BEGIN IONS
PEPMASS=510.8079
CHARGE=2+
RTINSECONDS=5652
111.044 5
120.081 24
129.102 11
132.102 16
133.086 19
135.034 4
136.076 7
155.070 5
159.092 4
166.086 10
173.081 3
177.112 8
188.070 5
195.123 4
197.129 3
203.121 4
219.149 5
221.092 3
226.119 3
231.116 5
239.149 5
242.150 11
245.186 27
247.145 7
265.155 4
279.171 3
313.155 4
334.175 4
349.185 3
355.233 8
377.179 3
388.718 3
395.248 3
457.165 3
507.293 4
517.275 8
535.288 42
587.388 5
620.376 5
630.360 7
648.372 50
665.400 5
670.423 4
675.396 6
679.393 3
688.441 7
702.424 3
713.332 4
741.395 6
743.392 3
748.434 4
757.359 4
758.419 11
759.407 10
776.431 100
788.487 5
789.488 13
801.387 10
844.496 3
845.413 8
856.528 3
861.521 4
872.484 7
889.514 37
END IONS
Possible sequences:
#1 KYGSVIQLL	0.99
PTMs: none; Precursor mass error: -0.3 ppm; Backbone bonds with an ion: 5 of 8; Species: Homo sapiens; Order not fixed by the main ion series: K1-G3, S4-V5
Identified fragments:
m/z 132.10: y1
m/z 136.08: Imm-Y
m/z 221.09: int(YG)
m/z 242.15: int(IQ)
m/z 245.19: y2
m/z 349.19: b3
m/z 355.23: y3-H2O
m/z 388.72: b7^2+
m/z 507.29: a5
m/z 517.28: b5-H2O
m/z 535.29: b5
m/z 620.38: a6
m/z 630.36: b6-H2O
m/z 648.37: b6
m/z 748.43: a7
m/z 758.42: b7-H2O
m/z 759.41: b7-NH3
m/z 776.43: b7
m/z 861.52: a8
m/z 872.48: b8-NH3
m/z 889.51: b8

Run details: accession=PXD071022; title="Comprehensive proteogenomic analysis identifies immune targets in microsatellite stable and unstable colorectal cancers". Species: Homo sapiens. Experimental condition: material: primary tumor tissue (sigmoid colon); clinical group: colon adenocarcinoma; extract: HLA class I peptides (W6/32 immunoprecipitation). Take into account that no protease digestion was applied to these peptides. For these measurements the instrument was Orbitrap Ascend.